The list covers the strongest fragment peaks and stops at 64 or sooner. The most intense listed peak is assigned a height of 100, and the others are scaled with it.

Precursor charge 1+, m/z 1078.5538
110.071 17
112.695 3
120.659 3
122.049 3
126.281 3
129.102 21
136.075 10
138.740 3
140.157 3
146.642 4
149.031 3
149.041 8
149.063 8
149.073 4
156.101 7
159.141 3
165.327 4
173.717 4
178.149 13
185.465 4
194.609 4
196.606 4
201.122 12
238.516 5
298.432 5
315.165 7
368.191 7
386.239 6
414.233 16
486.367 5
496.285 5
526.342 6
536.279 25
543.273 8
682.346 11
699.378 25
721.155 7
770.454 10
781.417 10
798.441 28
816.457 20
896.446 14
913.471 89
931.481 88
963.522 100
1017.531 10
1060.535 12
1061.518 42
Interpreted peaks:
- 536.279: y4
- 963.522: y8
- 315.165: b3
- 414.233: b4
- 543.273: b5
- 699.378: b6
- 798.441: b7
- 913.471: b8
- 682.346: b6-NH3
- 781.417: b7-NH3
- 896.446: b8-NH3
- 386.239: a4
- 770.454: a7
- 1060.535: p-H2O
- 1061.518: p-NH3
Likeliest peptide: DAKVERVDF - 99%
PTMs: none
Elemental formula: C47H75N13O16
Theoretical neutral mass: 1077.5455 Da
Precursor error: +1.0 ppm
Share of listed intensity explained: 57%
Bond coverage: 7 of 8
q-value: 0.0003
Observed mass: 1077.547 Da

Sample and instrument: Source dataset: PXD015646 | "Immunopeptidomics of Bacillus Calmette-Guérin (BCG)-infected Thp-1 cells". The study looks for mycobacterial peptides presented by HLA molecules on THP-1 macrophages infected with BCG, to find new tuberculosis vaccine antigens. HLA class I (W6/32) peptides were eluted from infected cells under several conditions (live or heat-killed BCG, with or without IFN-gamma plus anti-IL10, harvested at 1 or 7 days). Each sample was split into two HPLC fraction pools. The sample: organism: Homo sapiens infected with Mycobacterium bovis BCG; strain: THP-1; material: macrophage-like cells (PMA-differentiated); treatment: infection with BCG-GFP; extract: HLA class I-bound peptides (W6/32 immunoprecipitation); fraction: pooled odd HPLC fractions. Digestion protocol: none (no protease). The spectra were recorded on Orbitrap Fusion Lumos.